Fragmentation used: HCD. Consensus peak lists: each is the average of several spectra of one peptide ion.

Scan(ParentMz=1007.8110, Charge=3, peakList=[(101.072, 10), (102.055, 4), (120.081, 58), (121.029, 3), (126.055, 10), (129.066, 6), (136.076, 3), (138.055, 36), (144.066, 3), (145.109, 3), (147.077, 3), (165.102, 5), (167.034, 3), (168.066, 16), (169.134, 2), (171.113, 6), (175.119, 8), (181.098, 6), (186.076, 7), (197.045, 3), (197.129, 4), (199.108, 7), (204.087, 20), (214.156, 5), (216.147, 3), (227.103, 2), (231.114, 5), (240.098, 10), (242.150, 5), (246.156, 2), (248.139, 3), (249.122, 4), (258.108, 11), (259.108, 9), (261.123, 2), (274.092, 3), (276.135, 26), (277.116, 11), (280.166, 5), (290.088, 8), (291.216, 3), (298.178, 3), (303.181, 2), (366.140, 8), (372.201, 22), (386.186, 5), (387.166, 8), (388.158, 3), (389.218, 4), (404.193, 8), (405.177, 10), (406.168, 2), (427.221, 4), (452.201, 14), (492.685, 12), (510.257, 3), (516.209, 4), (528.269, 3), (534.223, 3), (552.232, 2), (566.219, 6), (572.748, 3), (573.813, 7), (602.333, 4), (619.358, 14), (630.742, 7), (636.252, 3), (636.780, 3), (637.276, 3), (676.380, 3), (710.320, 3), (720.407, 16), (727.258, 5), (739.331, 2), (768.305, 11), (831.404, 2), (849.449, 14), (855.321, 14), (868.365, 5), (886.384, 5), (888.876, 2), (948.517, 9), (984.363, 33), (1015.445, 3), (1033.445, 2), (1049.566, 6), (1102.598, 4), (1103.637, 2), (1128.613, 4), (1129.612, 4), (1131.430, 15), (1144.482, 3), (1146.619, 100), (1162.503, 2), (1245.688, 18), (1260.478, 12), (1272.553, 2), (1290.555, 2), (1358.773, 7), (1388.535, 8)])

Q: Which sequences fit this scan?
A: [iTRAQ4plex]-ASS[Phospho]PC[Carbamidomethyl]QEFEQFQIVPTVETPYLAR
How sure: 95%

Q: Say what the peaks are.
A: 1146.619 y10+ | 120.081 F immonium | 984.363 b7+ | 276.135 internal-QF | 372.201 b3-H3PO4+ | 1245.688 y11+ | 720.407 y6+ | 1131.430 b8+ | 619.358 y5+ | 849.449 y7+ | 855.321 b6+ | 1260.478 b9+ | 277.116 internal-EF | 258.108 internal-QE | 405.177 internal-QEF | 240.098 internal-QE-H2O | 101.072 Q immonium | 948.517 y8+ | 259.108 internal-EF-H2O | 175.119 y1+ | 387.166 internal-QEF-H2O | 1388.535 b10+ | 404.193 internal-QFQ | 199.108 internal-PT | 573.813 y10++ | 1358.773 y12+ | 181.098 internal-PT-H2O | 1049.566 y9+ | 171.113 internal-PT-CO | 727.258 b5+ | 280.166 internal-VPT-H2O | 242.150 internal-QI | 214.156 internal-QI-CO | 886.384 b7-H3PO4+ | 102.055 E immonium | 1129.612 y10-H2O+ M+1 | 1128.613 y10-H2O+ | 602.333 y5-NH3+ | 249.122 internal-EF-CO | 389.218 internal-FQI | 427.221 internal-PTVE | 197.129 internal-VP | 248.139 internal-QF-CO | 534.223 internal-QEFE | 136.076 Y immonium | 216.147 b1+ | 388.158 internal-EFE-H2O | 145.109 cleaved tag | 298.178 internal-VPT | 528.269 internal-PTVET | 1162.503 b9-H3PO4+ | 246.156 y2+ | 406.168 internal-EFE | 1290.555 b10-H3PO4+ | 261.123 internal-PY | 303.181 b2+ | 169.134 internal-VP-CO

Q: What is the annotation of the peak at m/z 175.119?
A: At m/z 175.119 the ion is y1+, which denotes the last residue (R), charge 1+.